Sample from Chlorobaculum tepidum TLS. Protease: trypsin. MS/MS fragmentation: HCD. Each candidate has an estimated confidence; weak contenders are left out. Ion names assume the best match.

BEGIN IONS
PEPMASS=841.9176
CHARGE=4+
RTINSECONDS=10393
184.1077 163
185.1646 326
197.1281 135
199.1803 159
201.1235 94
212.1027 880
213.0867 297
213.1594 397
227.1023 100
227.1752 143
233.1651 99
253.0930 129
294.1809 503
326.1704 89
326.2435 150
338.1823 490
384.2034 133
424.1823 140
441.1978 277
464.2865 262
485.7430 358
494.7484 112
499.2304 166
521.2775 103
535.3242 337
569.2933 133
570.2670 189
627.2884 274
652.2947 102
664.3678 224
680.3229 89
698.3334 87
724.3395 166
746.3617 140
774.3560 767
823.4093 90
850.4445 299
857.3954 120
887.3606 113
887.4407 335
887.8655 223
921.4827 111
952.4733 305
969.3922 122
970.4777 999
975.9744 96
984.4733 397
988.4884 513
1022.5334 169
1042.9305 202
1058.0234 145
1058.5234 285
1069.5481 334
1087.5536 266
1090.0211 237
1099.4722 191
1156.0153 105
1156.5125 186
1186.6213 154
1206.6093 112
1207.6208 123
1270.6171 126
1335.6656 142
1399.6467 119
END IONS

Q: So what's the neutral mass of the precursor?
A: In daltons, 3363.641, from (m/z − 1.00728) × 4.

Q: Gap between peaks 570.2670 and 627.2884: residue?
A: Difference 57.0214, in line with glycine (G) (residue mass 57.0215).

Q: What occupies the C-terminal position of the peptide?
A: It is lysine (K).

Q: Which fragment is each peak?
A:
mz,ion
294.18,y2 +FK
464.29,y4 +GI
535.32,y5 +A
664.37,y6 +E
850.44,y7 +W
921.48,y8 +A
1022.53,y9 +T
1270.62,y11 +TM(+15.99)
1399.65,y12 +E
984.47,y17²⁺
1090.02,y19²⁺ +PN
384.20,b3 +FVH
499.23,b4 +D
570.27,b5 +A
627.29,b6 +G
774.36,b7 +F
887.44,b8 +L
988.49,b9 +T
494.75,b9²⁺
1087.55,b10 +V
1186.62,b11 +V
1206.61,y11-CH4SO
1335.67,y12-CH4SO
952.47,y17-CH4SO²⁺
1058.02,y19-CH4SO²⁺
970.48,b9-H2O
485.74,b9-H2O²⁺
1069.55,b10-H2O
746.36,a7
184.11,int(PN-CO)
197.13,int(VP)
201.12,int(TV)
212.10,int(PN)
213.09,int(PD)
253.09,int(HD)
326.17,int(PDL)
424.18,int(PNPD)
441.20,int(PDLD)
569.29,int(PDLDK)
652.29,int(PNPDLD)
698.33,int(PDLDKE)
1058.52,y19-CH4SO²⁺+i
1207.62,y11-CH4SO+i

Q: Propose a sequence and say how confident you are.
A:
1. FVHDAGFLTVVPNPDLDKETM(+15.99)TAWEAGIFK - 99%